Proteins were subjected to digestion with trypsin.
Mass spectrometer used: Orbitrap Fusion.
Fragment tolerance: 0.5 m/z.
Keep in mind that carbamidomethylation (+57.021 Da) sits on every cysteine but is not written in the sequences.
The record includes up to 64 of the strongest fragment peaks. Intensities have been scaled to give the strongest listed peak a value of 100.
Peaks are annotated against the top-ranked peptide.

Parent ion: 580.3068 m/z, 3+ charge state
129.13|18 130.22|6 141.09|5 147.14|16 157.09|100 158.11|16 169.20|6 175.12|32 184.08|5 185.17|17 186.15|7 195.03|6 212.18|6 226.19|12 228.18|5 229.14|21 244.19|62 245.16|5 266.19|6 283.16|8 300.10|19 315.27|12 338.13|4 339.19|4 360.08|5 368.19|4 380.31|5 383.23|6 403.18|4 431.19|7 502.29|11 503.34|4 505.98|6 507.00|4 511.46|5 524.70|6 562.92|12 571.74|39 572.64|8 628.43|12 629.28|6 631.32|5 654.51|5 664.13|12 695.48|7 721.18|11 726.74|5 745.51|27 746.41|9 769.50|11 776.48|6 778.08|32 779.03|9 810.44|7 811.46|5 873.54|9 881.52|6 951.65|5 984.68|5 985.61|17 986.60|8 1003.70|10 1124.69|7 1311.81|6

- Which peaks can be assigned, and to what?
  y1 (147.14), y2 (244.19), y3 (315.27), y7 (745.51), y8 (873.54), y9 2+ (505.98), y11 (1124.69), y11 2+ (562.92), y12 2+ (628.43), y13 2+ (664.13), y14 2+ (721.18), y15 2+ (778.08), b2 (185.17), y1-H2O (129.13), y2-H2O (226.19), a2 (157.09), y7 isotope (746.41)

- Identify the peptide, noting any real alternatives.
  {"AINNAMGGHKPAVYAPK": "99%"}